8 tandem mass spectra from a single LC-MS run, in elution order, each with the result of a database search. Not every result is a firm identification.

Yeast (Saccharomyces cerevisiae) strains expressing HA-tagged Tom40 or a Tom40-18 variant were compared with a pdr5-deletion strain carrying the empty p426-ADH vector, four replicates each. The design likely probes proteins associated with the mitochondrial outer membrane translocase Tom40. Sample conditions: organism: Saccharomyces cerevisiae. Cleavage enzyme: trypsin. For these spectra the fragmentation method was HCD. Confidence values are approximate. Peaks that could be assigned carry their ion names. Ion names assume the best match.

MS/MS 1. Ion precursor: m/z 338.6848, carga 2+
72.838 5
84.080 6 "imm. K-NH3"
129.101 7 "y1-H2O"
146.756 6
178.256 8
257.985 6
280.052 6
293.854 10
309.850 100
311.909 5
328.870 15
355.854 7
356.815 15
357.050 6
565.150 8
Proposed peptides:
#1 KTGDGAK: toss-up

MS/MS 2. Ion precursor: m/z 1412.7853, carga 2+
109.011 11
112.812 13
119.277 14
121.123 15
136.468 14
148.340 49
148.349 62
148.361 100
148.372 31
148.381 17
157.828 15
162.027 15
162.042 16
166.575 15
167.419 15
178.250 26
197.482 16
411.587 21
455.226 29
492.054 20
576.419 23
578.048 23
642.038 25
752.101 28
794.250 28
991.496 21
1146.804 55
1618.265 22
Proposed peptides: none found

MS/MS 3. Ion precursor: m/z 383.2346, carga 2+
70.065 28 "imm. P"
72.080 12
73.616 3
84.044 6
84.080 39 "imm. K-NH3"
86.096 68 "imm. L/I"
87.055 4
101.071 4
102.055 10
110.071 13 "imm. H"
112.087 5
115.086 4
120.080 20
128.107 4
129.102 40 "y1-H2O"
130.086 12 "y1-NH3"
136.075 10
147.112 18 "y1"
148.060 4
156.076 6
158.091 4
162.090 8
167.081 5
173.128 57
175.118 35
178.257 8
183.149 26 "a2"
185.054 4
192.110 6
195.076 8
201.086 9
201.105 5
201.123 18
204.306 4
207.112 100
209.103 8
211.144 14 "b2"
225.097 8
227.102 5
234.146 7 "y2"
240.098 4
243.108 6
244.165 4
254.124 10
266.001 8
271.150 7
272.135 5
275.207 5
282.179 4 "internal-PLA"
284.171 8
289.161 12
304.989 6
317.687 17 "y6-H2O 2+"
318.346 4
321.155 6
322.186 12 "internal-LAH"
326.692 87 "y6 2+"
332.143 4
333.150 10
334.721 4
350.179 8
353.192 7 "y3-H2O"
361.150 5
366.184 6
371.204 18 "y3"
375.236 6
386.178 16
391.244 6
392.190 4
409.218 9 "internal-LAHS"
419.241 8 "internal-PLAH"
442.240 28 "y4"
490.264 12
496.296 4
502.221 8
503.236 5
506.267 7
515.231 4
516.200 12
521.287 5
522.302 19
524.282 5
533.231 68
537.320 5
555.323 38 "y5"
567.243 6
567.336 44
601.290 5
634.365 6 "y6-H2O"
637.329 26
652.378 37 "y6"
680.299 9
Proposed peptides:
#1 IPLAHSK: very likely
Formula: C35H60N10O9; Precursor mass error: +0.2 ppm; Bond coverage: 6 of 6

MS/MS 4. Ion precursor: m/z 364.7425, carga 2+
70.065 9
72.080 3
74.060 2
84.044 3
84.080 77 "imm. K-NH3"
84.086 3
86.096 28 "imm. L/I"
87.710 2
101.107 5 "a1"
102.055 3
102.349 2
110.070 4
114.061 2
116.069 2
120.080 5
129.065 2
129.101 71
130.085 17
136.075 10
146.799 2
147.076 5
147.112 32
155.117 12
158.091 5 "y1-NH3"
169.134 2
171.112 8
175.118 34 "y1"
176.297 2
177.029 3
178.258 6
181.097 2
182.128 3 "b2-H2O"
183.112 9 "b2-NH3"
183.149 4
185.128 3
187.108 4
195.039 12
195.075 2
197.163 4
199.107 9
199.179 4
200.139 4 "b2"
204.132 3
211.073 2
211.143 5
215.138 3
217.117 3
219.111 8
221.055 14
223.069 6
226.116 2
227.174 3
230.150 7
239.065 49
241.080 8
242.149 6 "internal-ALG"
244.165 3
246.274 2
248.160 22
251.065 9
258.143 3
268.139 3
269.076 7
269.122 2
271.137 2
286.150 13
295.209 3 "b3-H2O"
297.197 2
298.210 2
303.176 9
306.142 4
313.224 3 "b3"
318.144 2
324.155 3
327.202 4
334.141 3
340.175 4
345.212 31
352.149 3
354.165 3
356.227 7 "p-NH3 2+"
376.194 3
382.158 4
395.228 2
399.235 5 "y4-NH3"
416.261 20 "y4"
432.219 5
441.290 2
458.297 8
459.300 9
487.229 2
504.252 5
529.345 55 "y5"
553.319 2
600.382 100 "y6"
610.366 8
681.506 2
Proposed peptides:
#1 KALGLAR: long shot

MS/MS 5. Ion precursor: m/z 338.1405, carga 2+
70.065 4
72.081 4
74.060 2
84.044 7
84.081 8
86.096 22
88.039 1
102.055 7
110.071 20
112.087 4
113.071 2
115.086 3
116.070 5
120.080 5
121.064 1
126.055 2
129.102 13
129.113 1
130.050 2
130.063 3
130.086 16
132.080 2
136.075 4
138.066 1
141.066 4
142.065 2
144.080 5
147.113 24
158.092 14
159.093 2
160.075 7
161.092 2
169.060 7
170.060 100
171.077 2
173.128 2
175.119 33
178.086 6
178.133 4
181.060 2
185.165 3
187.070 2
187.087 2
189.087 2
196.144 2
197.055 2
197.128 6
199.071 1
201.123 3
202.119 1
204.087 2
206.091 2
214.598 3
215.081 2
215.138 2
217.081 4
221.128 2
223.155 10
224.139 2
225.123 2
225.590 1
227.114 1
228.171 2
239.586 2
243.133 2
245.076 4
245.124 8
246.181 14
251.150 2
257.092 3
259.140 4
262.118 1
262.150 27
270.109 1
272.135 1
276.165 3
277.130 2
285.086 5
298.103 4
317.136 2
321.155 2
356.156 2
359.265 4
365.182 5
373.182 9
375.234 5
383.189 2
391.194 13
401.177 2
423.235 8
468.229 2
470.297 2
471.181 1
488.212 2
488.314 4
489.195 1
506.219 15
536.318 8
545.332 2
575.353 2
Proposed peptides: no peptide assigned

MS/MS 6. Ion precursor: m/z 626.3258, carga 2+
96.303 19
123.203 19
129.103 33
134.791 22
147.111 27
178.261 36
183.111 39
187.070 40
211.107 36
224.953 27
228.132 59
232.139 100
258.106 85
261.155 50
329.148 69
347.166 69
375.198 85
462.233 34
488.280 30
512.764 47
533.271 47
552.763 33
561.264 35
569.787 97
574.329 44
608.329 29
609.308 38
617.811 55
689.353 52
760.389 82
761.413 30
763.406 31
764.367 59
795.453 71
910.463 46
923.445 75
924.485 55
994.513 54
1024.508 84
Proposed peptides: unidentified

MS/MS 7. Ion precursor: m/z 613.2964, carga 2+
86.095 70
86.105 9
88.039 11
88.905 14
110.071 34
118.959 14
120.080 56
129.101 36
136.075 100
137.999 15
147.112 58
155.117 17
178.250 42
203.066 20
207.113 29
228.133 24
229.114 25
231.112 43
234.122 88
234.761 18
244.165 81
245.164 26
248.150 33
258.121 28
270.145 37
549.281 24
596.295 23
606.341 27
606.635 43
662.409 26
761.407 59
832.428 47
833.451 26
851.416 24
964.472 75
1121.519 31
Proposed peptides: none found

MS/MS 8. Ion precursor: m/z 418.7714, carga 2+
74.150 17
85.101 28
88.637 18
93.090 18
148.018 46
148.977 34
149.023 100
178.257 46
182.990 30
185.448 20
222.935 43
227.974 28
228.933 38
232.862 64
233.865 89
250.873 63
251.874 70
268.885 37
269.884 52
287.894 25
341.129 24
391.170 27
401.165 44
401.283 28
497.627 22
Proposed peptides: none found